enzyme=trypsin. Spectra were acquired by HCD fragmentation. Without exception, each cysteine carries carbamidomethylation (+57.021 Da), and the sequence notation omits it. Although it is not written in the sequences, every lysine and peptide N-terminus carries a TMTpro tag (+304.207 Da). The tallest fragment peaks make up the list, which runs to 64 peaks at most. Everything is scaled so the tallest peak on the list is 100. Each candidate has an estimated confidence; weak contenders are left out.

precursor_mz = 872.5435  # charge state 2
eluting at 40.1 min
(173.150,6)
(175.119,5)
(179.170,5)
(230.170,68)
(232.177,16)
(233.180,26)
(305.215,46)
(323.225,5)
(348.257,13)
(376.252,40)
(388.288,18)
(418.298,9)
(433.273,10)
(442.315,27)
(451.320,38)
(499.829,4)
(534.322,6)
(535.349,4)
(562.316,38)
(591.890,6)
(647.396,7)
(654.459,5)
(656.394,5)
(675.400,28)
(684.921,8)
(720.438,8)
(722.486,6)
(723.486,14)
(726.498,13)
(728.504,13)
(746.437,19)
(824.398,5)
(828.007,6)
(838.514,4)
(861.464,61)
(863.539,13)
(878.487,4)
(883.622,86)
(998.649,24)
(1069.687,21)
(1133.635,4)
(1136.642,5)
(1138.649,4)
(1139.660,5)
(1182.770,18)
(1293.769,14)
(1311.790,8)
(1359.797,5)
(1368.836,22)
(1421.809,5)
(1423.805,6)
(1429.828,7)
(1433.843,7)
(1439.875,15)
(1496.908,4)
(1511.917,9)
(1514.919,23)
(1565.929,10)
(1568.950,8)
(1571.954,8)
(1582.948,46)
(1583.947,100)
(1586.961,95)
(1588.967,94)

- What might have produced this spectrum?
  AGELADKK [confident, 99%]

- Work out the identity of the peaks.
  305.215 is whole tag, 348.257 is a1, 376.252 is b1, 433.273 is b2, 451.320 is y1, 534.322 is a3, 535.349 is y4++, 562.316 is b3, 591.890 is y5++, 675.400 is b4, 684.921 is y7++, 746.437 is b5, 861.464 is b6, 863.539 is prec-H2O++, 883.622 is y2, 998.649 is y3, 1069.687 is y4, 1182.770 is y5, 1293.769 is b7, 1368.836 is y7